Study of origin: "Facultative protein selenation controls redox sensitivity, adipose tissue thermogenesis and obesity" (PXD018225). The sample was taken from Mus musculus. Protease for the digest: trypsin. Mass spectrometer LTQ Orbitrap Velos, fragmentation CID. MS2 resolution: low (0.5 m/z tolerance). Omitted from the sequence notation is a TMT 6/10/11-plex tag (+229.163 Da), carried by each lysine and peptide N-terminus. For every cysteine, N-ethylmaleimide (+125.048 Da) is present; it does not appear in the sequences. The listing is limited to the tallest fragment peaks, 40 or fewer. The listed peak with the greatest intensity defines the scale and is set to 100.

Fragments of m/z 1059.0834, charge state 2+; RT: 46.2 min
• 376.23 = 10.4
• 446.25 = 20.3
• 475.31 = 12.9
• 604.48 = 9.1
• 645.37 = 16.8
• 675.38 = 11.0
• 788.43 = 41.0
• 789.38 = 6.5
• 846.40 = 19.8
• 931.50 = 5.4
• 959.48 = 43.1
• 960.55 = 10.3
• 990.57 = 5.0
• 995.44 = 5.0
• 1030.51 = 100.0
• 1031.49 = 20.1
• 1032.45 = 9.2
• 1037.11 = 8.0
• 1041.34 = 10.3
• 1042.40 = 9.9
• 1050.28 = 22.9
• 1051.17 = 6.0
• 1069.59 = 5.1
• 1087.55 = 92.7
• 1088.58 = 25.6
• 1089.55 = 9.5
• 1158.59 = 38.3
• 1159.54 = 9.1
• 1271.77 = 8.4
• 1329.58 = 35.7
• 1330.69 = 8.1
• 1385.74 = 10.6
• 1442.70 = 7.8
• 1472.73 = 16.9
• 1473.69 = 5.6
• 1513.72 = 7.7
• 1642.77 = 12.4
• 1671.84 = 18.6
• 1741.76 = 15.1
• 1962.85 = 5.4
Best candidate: TDAQSNLAPSDLAEVK 99%
Modified residues: only the fixed ones
Elemental formula: C85[13C]8H155N21[15N]2O32
Monoisotopic mass: 2116.1418 Da
Intensity explained: 91%
Bonds covered: 12 of 15
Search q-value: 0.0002
From protein: E3 ubiquitin-protein ligase RNF213 (Rnf213, E9Q555)
Location: 176-191
Measured neutral mass: 2116.152 Da
Residues the ladder does not order: T1-D2, A3-Q4, S10-D11
Peak annotations:
• 376.23 = 10.4 [y1]
• 446.25 = 20.3 [b2]
• 475.31 = 12.9 [y2]
• 604.48 = 9.1 [y3]
• 645.37 = 16.8 [b4]
• 675.38 = 11.0 [y4]
• 788.43 = 41.0 [y5]
• 789.38 = 6.5 [y5 iso1]
• 846.40 = 19.8 [b6]
• 931.50 = 5.4 [a7]
• 959.48 = 43.1 [b7]
• 960.55 = 10.3 [b7 iso1]
• 990.57 = 5.0 [y7]
• 995.44 = 5.0 [?]
• 1030.51 = 100.0 [b8]
• 1031.49 = 20.1 [b8 iso1]
• 1032.45 = 9.2 [?]
• 1037.11 = 8.0 [?]
• 1041.34 = 10.3 [?]
• 1042.40 = 9.9 [?]
• 1050.28 = 22.9 [p-H2O 2+]
• 1051.17 = 6.0 [?]
• 1069.59 = 5.1 [y8-H2O]
• 1087.55 = 92.7 [y8]
• 1088.58 = 25.6 [y8 iso1]
• 1089.55 = 9.5 [?]
• 1158.59 = 38.3 [y9]
• 1159.54 = 9.1 [y9 iso1]
• 1271.77 = 8.4 [y10]
• 1329.58 = 35.7 [b11]
• 1330.69 = 8.1 [b11 iso1]
• 1385.74 = 10.6 [y11]
• 1442.70 = 7.8 [b12]
• 1472.73 = 16.9 [y12]
• 1473.69 = 5.6 [y12 iso1]
• 1513.72 = 7.7 [b13]
• 1642.77 = 12.4 [b14]
• 1671.84 = 18.6 [y14]
• 1741.76 = 15.1 [b15]
• 1962.85 = 5.4 [?]